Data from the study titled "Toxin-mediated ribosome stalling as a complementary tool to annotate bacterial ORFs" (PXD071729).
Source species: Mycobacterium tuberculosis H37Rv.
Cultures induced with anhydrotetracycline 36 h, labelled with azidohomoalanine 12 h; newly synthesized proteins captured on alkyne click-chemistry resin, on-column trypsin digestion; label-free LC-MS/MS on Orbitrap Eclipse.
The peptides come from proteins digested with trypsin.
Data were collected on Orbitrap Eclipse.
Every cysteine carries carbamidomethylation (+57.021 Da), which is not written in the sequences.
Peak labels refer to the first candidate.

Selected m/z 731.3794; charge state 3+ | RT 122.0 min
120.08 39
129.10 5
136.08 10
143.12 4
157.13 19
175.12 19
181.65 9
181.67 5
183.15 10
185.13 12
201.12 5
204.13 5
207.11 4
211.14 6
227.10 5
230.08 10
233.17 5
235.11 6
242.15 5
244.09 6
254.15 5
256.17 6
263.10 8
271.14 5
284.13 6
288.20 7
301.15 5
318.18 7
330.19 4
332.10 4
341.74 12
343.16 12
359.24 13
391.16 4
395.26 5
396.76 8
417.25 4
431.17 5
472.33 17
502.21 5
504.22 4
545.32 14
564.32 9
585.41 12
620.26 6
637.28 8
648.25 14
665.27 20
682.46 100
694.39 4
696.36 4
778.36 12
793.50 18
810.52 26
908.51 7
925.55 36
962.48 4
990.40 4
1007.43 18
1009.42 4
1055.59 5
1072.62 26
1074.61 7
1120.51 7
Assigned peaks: 175.12 -> y1, 288.20 -> y2, 359.24 -> y3, 472.33 -> y4, 585.41 -> y5, 682.46 -> y6, 341.74 -> y6++, 810.52 -> y7, 925.55 -> y8, 1072.62 -> y9, 235.11 -> b2, 665.27 -> b6, 778.36 -> b7, 1007.43 -> b9, 1120.51 -> b10, 793.50 -> y7-NH3, 1055.59 -> y9-NH3, 648.25 -> b6-NH3, 990.40 -> b9-NH3, 207.11 -> a2, 637.28 -> a6, 157.13 -> internal LA-CO, 183.15 -> internal PL-CO, 185.13 -> internal LA, 211.14 -> internal PL, 230.08 -> internal ND, 244.09 -> internal DQ, 263.10 -> internal FD, 332.10 -> internal GCN, 343.16 -> internal IND, 391.16 -> internal FDQ, 395.26 -> internal PLLA, 431.17 -> internal GCNV, 120.08 -> F immonium, 136.08 -> Y immonium
Top candidate: YAGCNVINDLFDQPLLALR
Confidence in the match: high, 99%
Not ruled out: none found
Mass error: +3.1 ppm
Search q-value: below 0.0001
Source protein: NADH dehydrogenase-like protein Rv1812c (Rv1812c, P9WJJ1)
Location: 315-333
Stretches of unproven order: Y1-A2, G3-V6, N8-D9